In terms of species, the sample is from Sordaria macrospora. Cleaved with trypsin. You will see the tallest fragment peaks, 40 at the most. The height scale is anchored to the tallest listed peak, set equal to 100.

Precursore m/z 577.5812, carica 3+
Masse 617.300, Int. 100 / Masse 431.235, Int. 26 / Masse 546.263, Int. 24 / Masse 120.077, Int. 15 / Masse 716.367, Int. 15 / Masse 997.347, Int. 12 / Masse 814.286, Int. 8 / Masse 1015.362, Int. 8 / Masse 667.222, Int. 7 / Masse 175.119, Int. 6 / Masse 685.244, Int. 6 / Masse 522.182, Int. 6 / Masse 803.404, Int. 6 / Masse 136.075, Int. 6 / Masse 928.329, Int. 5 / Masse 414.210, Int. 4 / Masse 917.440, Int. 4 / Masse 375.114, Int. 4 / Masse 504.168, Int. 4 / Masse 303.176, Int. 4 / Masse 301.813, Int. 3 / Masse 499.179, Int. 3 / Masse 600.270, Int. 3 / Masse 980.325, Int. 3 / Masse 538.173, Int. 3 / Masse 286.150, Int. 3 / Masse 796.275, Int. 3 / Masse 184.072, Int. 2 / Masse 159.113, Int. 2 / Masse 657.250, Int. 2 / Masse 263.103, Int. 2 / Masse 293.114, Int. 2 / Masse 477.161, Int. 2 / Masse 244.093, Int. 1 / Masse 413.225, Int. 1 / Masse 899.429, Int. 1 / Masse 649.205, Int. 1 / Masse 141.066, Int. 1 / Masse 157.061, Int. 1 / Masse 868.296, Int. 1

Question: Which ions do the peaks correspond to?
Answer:
136.075  immonium Y
175.119  y1
244.093  EN internal
263.103  b2
286.150  y2-NH3
293.114  YE internal
303.176  y2
375.114  N[Deamidated]SGD internal
413.225  y3-H2O
414.210  y3-NH3
431.235  y3
504.168  b5-H2O
522.182  b5
546.263  y4
600.270  y5-NH3
617.300  y5
657.250  a6
685.244  b6
716.367  y6
796.275  b7-H2O
803.404  y7
814.286  b7
899.429  y8-H2O
917.440  y8
928.329  b8
997.347  b9-H2O
1015.362  b9

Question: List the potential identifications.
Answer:
#1 FN[Deamidated]SGDYENSVADQQR [firm]

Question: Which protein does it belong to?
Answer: Alpha-1,4 glucan phosphorylase (SMACR_09126, A0A8S8ZGG3), residues 315 to 329.

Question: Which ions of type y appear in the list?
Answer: y1, y2, y3, y4, y5, y6, y7 and y8.